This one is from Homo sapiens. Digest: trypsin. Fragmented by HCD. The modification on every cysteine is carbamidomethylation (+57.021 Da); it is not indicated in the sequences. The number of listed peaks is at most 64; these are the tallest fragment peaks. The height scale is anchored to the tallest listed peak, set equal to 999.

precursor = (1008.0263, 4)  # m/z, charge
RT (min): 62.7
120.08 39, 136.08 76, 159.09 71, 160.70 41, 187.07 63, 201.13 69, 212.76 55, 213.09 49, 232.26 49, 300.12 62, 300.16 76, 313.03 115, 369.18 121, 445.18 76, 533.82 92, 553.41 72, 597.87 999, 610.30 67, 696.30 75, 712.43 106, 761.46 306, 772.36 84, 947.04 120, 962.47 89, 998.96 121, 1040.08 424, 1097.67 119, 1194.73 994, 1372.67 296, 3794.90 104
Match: DALSISNAHTVDFYTESVWEELVDLPPETVLAALRK, probability 0.60; alternatively another sequence or form, probability 0.40
Precursor neutral mass: 4028.076 Da
Ion assignments: y11^2 597.87; y11 1194.73; y18^2 1040.08; y14^2 761.46; b4-H2O 369.18; y17^2 947.04; y10 1097.67; WEE internal 445.18; b3 300.16; Y immonium 136.08; W immonium 159.09; LS internal 201.13; b2 187.07; F immonium 120.08